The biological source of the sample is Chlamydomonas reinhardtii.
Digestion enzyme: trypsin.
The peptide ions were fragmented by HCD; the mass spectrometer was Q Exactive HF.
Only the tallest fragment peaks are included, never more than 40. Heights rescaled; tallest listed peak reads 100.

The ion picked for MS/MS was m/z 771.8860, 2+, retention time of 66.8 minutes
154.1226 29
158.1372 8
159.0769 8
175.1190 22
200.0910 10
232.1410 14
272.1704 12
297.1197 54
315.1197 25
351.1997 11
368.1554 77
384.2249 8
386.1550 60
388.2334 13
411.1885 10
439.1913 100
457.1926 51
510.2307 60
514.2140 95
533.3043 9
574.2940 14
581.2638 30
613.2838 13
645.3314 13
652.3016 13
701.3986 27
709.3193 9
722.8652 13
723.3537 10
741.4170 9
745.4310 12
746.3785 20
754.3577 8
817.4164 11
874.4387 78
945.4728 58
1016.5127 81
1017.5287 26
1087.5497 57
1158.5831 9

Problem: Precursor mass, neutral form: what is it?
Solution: Evaluating 2 × (m/z − 1.00728) gives 1541.757 Da.

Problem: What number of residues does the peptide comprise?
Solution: A total of 18 residues.

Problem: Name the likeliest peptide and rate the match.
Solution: QGQAAAAAGATAGEGVGR, confident

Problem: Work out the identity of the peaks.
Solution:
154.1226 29 n/a
158.1372 8 n/a
159.0769 8 n/a
175.1190 22 y(1)
200.0910 10 n/a
232.1410 14 y(2)
272.1704 12 n/a
297.1197 54 b(3)-NH3
315.1197 25 n/a
351.1997 11 n/a
368.1554 77 b(4)-NH3
384.2249 8 n/a
386.1550 60 n/a
388.2334 13 y(4)
411.1885 10 n/a
439.1913 100 b(5)-NH3
457.1926 51 n/a
510.2307 60 b(6)-NH3
514.2140 95 n/a
533.3043 9 n/a
574.2940 14 y(6)
581.2638 30 b(7)-NH3
613.2838 13 n/a
645.3314 13 y(7)
652.3016 13 b(8)-NH3
701.3986 27 n/a
709.3193 9 n/a
722.8652 13 n/a
723.3537 10 n/a
741.4170 9 n/a
745.4310 12 n/a
746.3785 20 y(8)
754.3577 8 n/a
817.4164 11 y(9)
874.4387 78 y(10)
945.4728 58 y(11)
1016.5127 81 y(12)
1017.5287 26 n/a
1087.5497 57 y(13)
1158.5831 9 y(14)

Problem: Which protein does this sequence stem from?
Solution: Uncharacterized protein (CHLRE_14g617050v5, A0A2K3CXN7), residues 448 to 465.

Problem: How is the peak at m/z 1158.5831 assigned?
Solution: m/z 1158.5831 corresponds to y(14), i.e. the last 14 residues (AAAAGATAGEGVGR), charge 1+.

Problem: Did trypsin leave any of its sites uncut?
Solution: There are none.